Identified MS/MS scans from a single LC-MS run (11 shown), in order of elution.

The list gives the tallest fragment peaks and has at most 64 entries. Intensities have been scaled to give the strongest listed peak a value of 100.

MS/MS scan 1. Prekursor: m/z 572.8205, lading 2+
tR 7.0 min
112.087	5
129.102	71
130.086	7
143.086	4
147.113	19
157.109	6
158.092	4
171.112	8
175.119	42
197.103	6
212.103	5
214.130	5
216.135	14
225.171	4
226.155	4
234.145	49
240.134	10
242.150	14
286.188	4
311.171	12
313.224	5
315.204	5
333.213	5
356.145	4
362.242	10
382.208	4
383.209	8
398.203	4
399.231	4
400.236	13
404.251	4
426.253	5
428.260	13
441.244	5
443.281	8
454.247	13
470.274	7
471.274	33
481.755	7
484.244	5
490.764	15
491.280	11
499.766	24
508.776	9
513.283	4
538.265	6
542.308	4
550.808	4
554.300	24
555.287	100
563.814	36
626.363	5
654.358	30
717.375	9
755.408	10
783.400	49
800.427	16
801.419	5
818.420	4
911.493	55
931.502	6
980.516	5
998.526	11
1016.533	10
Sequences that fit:
  GRITPEEKSK, probability 99%
Fragment annotation:
* 147.11 = y1+
* 234.15 = y2+
* 362.24 = y3+
* 491.28 = y4+
* 717.38 = y6+
* 818.42 = y7+
* 931.50 = y8+
* 214.13 = b2+
* 428.26 = b4+
* 654.36 = b6+
* 783.40 = b7+
* 911.49 = b8+
* 998.53 = b9+
* 499.77 = b9++
* 129.10 = y1-H2O+
* 130.09 = y1-NH3+
* 216.14 = y2-H2O+
* 197.10 = b2-NH3+
* 980.52 = b9-H2O+
* 490.76 = b9-H2O++
* 626.36 = a6+
* 755.41 = a7+
* 563.81 = prec-H2O++
* 356.15 = internal PEE
* 112.09 = immonium R-NH3

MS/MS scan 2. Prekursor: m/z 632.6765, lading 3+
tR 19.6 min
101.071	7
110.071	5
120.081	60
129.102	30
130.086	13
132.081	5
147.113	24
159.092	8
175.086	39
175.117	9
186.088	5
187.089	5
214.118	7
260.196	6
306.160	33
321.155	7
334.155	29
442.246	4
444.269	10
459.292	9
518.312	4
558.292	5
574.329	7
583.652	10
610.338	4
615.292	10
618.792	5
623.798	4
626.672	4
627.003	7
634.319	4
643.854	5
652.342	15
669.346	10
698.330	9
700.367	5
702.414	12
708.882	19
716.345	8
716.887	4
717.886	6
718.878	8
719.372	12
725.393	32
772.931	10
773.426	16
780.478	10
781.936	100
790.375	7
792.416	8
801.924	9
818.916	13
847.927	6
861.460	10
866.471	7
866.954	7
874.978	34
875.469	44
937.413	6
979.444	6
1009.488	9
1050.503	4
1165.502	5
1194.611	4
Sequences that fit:
  FWLYRNEGKKDQALK, probability 99%
Fragment annotation:
* 147.11 = y1+
* 260.20 = y2+
* 459.29 = y4+
* 702.41 = y6+
* 444.27 = y8++
* 725.39 = y12++
* 781.94 = y13++
* 874.98 = y14++
* 583.65 = y14+++
* 334.16 = b2+
* 1009.49 = b7+
* 1194.61 = b9+
* 719.37 = b11++
* 818.92 = b13++
* 129.10 = y1-H2O+
* 130.09 = y1-NH3+
* 716.89 = y12-NH3++
* 772.93 = y13-H2O++
* 773.43 = y13-NH3++
* 306.16 = a2+
* 626.67 = prec-H2O+++
* 627.00 = prec-NH3+++
* 101.07 = immonium Q
* 120.08 = immonium F
* 159.09 = immonium W

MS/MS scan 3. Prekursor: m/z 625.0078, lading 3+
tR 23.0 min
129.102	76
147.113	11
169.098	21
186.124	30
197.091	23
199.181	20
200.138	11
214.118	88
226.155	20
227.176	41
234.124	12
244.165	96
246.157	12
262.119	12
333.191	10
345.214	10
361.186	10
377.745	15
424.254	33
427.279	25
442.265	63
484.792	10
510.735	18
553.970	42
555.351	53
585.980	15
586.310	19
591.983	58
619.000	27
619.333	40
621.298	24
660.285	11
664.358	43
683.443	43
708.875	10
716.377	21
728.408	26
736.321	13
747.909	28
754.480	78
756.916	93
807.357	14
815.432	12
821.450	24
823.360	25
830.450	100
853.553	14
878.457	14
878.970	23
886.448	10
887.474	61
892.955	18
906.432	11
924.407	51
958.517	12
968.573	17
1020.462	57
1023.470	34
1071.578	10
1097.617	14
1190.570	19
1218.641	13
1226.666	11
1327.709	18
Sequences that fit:
  VNFGKTEEDVAKLPTPK, probability 99%
Fragment annotation:
* 147.11 = y1+
* 244.17 = y2+
* 345.21 = y3+
* 442.27 = y4+
* 555.35 = y5+
* 683.44 = y6+
* 754.48 = y7+
* 377.75 = y7++
* 853.55 = y8+
* 427.28 = y8++
* 968.57 = y9+
* 484.79 = y9++
* 1097.62 = y10+
* 1226.67 = y11+
* 1327.71 = y12+
* 664.36 = y12++
* 728.41 = y13++
* 756.92 = y14++
* 830.45 = y15++
* 553.97 = y15+++
* 887.47 = y16++
* 591.98 = y16+++
* 214.12 = b2+
* 361.19 = b3+
* 1020.46 = b9+
* 510.74 = b9++
* 1190.57 = b11+
* 716.38 = b13++
* 815.43 = b15++
* 129.10 = y1-H2O+
* 226.16 = y2-H2O+
* 424.25 = y4-H2O+
* 747.91 = y14-H2O++
* 821.45 = y15-H2O++
* 197.09 = b2-NH3+
* 186.12 = a2+
* 333.19 = a3+
* 619.00 = prec-H2O+++
* 619.33 = prec-NH3+++
* 200.14 = internal AK
* 234.12 = internal NF-CO
* 262.12 = internal NF

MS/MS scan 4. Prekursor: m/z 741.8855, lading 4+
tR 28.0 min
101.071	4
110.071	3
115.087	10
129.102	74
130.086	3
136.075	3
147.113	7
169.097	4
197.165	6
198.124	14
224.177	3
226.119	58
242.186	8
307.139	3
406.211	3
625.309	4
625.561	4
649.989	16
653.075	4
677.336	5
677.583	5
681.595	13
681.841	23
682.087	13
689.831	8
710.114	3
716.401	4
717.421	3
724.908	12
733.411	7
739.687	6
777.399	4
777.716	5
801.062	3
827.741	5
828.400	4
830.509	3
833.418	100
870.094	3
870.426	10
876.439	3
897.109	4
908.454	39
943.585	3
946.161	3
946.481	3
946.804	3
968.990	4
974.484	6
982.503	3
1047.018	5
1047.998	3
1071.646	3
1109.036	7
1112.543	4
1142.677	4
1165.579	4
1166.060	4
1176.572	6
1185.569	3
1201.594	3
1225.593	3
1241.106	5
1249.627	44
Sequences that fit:
  KIPQPAIGPDGRVQEWRQPFEEMQK, probability 90%
Fragment annotation:
* 147.11 = y1+
* 406.21 = y3+
* 689.83 = y10++
* 974.48 = y15++
* 649.99 = y15+++
* 1109.04 = y18++
* 739.69 = y18+++
* 1165.58 = y19++
* 801.06 = y20+++
* 1249.63 = y21++
* 833.42 = y21+++
* 908.45 = y23+++
* 681.60 = y23++++
* 946.16 = y24+++
* 242.19 = b2+
* 129.10 = y1-H2O+
* 130.09 = y1-NH3+
* 1241.11 = y21-NH3++
* 224.18 = b2-H2O+
* 169.10 = internal PA
* 198.12 = internal PQ-CO
* 226.12 = internal PQ
* 101.07 = immonium Q
* 681.84 = y23++++ isotope
* 682.09 = y23++++ 2nd isotope

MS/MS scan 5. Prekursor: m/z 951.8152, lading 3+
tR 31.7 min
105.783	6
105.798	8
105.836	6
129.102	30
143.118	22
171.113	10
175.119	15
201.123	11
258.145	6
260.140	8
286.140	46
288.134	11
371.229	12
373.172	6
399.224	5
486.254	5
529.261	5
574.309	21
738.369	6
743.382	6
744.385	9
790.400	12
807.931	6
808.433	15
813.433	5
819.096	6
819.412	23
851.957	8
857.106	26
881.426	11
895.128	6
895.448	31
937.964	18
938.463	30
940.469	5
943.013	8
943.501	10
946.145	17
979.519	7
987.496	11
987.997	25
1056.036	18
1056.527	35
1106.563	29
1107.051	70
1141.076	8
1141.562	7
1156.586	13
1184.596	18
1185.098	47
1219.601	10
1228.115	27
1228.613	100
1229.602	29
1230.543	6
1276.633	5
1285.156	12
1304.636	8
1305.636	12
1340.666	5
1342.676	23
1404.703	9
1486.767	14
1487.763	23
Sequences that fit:
  GIDISGVTHVINYRVPENAEDYVHR, probability 90%
Fragment annotation:
* 175.12 = y1+
* 574.31 = y4+
* 881.43 = y14++
* 937.96 = y15++
* 987.50 = y16++
* 1056.04 = y17++
* 1106.56 = y18++
* 1184.60 = y20++
* 1228.12 = y21++
* 171.11 = b2+
* 286.14 = b3+
* 399.22 = b4+
* 486.25 = b5+
* 743.38 = b8+
* 979.52 = b10+
* 1219.60 = y21-NH3++
* 143.12 = a2+
* 258.15 = a3+
* 371.23 = a4+
* 946.15 = prec-NH3+++
* 373.17 = internal DISG
* 938.46 = y15++ isotope
* 1185.10 = y20++ isotope

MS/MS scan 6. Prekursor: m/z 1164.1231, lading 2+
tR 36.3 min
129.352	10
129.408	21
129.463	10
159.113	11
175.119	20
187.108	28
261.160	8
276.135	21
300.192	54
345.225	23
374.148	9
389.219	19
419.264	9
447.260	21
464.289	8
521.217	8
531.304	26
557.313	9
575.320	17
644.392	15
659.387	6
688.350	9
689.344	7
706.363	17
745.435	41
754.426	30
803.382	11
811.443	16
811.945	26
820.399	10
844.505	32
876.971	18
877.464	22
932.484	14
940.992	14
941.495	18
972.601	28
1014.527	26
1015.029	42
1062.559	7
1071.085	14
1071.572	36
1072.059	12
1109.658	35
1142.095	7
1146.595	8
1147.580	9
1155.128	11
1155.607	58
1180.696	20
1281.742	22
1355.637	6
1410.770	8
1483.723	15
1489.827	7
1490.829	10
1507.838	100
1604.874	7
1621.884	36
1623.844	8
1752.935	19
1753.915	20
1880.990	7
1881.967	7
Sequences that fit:
  SVLFQMNPETAHKVTLWGLR, probability 99%
Fragment annotation:
* 175.12 = y1+
* 345.23 = y3+
* 531.30 = y4+
* 644.39 = y5+
* 745.44 = y6+
* 844.51 = y7+
* 972.60 = y8+
* 1109.66 = y9+
* 1180.70 = y10+
* 1281.74 = y11+
* 1410.77 = y12+
* 1507.84 = y13+
* 754.43 = y13++
* 1621.88 = y14+
* 811.44 = y14++
* 1752.94 = y15+
* 876.97 = y15++
* 1880.99 = y16+
* 940.99 = y16++
* 1014.53 = y17++
* 187.11 = b2+
* 300.19 = b3+
* 447.26 = b4+
* 575.32 = b5+
* 706.36 = b6+
* 820.40 = b7+
* 1355.64 = b12+
* 1483.72 = b13+
* 1489.83 = y13-H2O+
* 1490.83 = y13-NH3+
* 932.48 = y16-NH3++
* 1062.56 = y18-NH3++
* 557.31 = b5-H2O+
* 688.35 = b6-H2O+
* 803.38 = b7-NH3+
* 159.11 = a2+
* 419.26 = a4+
* 1155.13 = prec-H2O++
* 1155.61 = prec-NH3++
* 261.16 = internal LF
* 276.14 = internal FQ
* 374.15 = internal QMN
* 389.22 = internal LFQ
* 521.22 = internal FQMN
* 811.95 = y14++ isotope
* 941.50 = y16++ isotope
* 1015.03 = y17++ isotope

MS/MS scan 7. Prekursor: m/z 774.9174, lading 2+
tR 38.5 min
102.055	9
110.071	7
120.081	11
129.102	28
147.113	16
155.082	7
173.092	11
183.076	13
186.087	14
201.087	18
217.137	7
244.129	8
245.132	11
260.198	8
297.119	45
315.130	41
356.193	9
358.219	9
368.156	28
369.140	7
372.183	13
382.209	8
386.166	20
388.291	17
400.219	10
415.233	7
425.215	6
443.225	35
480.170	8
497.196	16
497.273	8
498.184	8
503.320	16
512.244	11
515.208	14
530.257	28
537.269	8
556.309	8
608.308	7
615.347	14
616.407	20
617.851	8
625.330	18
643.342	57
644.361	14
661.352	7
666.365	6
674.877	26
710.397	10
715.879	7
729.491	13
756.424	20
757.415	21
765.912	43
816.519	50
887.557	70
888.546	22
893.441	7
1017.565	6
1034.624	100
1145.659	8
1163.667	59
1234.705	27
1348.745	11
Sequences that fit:
  EANAEFASILDKLK, probability 99%
Fragment annotation:
* 147.11 = y1+
* 260.20 = y2+
* 388.29 = y3+
* 503.32 = y4+
* 616.41 = y5+
* 729.49 = y6+
* 816.52 = y7+
* 887.56 = y8+
* 1034.62 = y9+
* 1163.67 = y10+
* 1234.71 = y11+
* 617.85 = y11++
* 1348.75 = y12+
* 674.88 = y12++
* 710.40 = y13++
* 201.09 = b2+
* 315.13 = b3+
* 386.17 = b4+
* 515.21 = b5+
* 129.10 = y1-H2O+
* 1145.66 = y10-H2O+
* 666.37 = y12-NH3++
* 183.08 = b2-H2O+
* 297.12 = b3-H2O+
* 368.16 = b4-H2O+
* 369.14 = b4-NH3+
* 497.20 = b5-H2O+
* 498.18 = b5-NH3+
* 102.06 = a1+
* 173.09 = a2+
* 765.91 = prec-H2O++
* 186.09 = internal AN
* 244.13 = internal DK
* 120.08 = immonium F

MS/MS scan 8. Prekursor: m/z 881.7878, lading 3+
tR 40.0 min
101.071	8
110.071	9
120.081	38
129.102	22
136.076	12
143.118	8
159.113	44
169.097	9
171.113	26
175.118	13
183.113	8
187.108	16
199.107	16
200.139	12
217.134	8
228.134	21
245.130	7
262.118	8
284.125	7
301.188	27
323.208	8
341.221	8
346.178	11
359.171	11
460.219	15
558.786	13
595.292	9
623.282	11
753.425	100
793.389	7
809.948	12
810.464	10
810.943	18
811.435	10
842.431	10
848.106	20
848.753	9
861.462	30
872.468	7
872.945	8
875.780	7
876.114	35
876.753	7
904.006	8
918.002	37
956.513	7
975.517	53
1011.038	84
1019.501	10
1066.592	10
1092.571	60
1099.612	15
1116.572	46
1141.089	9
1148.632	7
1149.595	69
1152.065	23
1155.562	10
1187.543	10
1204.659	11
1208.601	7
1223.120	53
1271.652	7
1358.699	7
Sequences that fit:
  TPFNYADLTDYREGQITSLALVR, probability 99%
Fragment annotation:
* 175.12 = y1+
* 753.43 = y13++
* 810.94 = y14++
* 861.46 = y15++
* 918.00 = y16++
* 975.52 = y17++
* 1011.04 = y18++
* 1092.57 = y19++
* 1149.60 = y20++
* 1223.12 = y21++
* 1271.65 = y22++
* 848.11 = y22+++
* 199.11 = b2+
* 346.18 = b3+
* 460.22 = b4+
* 623.28 = b5+
* 1141.09 = y20-NH3++
* 171.11 = a2+
* 875.78 = prec-H2O+++
* 876.11 = prec-NH3+++
* 217.13 = internal PF-CO
* 245.13 = internal PF
* 262.12 = internal FN
* 359.17 = internal PFN
* 101.07 = immonium Q
* 120.08 = immonium F
* 136.08 = immonium Y

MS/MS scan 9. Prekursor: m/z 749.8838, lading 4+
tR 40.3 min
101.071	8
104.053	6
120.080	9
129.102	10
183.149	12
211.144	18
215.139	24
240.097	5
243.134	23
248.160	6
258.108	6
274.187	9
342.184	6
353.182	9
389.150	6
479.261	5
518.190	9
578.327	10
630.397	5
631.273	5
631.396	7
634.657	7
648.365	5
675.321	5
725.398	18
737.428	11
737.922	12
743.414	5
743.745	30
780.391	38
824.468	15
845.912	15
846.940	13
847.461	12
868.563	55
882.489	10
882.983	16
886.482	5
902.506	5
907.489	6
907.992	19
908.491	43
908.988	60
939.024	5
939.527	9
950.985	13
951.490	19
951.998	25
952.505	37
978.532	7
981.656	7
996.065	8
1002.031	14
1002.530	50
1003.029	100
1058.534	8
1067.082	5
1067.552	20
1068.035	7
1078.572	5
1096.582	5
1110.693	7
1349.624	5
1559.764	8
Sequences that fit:
  LVHEVFVQGSPLMPINSMMTHGLMVTK, probability 90%
Fragment annotation:
* 248.16 = y2+
* 886.48 = y8+
* 1349.62 = y12+
* 675.32 = y12++
* 1559.76 = y14+
* 780.39 = y14++
* 845.91 = y15++
* 950.99 = y17++
* 479.26 = b4+
* 578.33 = b5+
* 725.40 = b6+
* 824.47 = b7+
* 1096.58 = b10+
* 129.10 = y1-H2O+
* 1078.57 = b10-H2O+
* 101.07 = immonium Q
* 104.05 = immonium M
* 120.08 = immonium F
* 951.49 = y17++ isotope
* 952.00 = y17++ 2nd isotope
* 952.51 = y17++ 3rd isotope

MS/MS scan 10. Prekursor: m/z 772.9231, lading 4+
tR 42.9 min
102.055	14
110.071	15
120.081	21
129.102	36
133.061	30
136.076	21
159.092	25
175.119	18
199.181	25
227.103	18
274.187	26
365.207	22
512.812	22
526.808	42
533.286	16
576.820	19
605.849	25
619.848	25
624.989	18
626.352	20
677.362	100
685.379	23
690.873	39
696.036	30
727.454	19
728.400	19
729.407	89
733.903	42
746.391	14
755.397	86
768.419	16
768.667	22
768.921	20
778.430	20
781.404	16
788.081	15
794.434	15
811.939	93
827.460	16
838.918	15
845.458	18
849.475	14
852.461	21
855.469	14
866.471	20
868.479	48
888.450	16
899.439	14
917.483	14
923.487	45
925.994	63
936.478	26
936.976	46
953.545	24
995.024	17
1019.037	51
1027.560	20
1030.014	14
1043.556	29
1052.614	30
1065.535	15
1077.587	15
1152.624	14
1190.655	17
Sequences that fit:
  LIDRKTPEVWDILEEVTKGHPVMLNR, probability 99%
Fragment annotation:
* 175.12 = y1+
* 533.29 = y4+
* 729.41 = y6+
* 365.21 = y6++
* 866.47 = y7+
* 923.49 = y8+
* 1152.62 = y10+
* 576.82 = y10++
* 626.35 = y11++
* 690.87 = y12++
* 755.40 = y13++
* 811.94 = y14++
* 868.48 = y15++
* 925.99 = y16++
* 1019.04 = y17++
* 788.08 = y20+++
* 953.55 = b8+
* 1052.61 = b9+
* 526.81 = b9++
* 619.85 = b10++
* 677.36 = b11++
* 733.90 = b12++
* 746.39 = y13-H2O++
* 917.48 = y16-NH3++
* 199.18 = a2+
* 768.42 = prec-H2O++++
* 768.67 = prec-NH3++++
* 227.10 = internal PE
* 102.06 = immonium E
* 110.07 = immonium H
* 159.09 = immonium W
* 768.92 = prec-NH3++++ isotope

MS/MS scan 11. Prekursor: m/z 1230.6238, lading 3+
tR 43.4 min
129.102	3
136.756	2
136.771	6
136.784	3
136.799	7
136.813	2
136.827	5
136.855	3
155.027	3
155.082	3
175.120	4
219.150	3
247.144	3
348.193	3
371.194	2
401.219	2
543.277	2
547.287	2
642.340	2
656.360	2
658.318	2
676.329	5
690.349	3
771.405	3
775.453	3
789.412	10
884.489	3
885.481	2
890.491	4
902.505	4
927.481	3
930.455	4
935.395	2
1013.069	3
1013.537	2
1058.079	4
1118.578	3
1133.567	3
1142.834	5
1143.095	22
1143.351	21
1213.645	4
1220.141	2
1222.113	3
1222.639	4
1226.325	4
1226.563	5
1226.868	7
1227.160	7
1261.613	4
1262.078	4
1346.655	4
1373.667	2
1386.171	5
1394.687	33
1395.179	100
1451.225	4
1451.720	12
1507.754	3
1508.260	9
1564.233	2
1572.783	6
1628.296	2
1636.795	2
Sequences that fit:
  VFTAQELIPGLSMYNGDTYSAQKVADDVTMIRR, probability 90%
Fragment annotation:
* 175.12 = y1+
* 775.45 = y6+
* 890.49 = y7+
* 927.48 = y16++
* 1394.69 = y25++
* 1451.23 = y26++
* 247.14 = b2+
* 348.19 = b3+
* 547.29 = b5+
* 676.33 = b6+
* 789.41 = b7+
* 902.51 = b8+
* 1507.75 = b28++
* 1386.17 = y25-NH3++
* 401.22 = b4-H2O+
* 658.32 = b6-H2O+
* 771.41 = b7-H2O+
* 884.49 = b8-H2O+
* 885.48 = b8-NH3+
* 219.15 = a2+
* 371.19 = internal QEL
* 1395.18 = y25++ isotope
* 1451.72 = y26++ isotope
* 1508.26 = b28++ isotope

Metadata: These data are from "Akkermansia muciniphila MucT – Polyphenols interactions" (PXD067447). Organism of origin: Akkermansia muciniphila ATCC BAA-835. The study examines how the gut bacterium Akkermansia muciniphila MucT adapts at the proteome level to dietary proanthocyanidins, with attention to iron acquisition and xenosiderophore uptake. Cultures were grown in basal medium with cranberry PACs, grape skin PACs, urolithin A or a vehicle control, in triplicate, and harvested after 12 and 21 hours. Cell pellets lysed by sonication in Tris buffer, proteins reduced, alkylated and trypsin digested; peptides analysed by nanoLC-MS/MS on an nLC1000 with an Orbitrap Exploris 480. Sample details: strain: MucT (ATCC BAA-835); material: cells; medium: basal medium; treatment: vehicle control; time: 21 h. Protease for the digest: trypsin. Spectra were recorded on Orbitrap Exploris 480 using HCD fragmentation.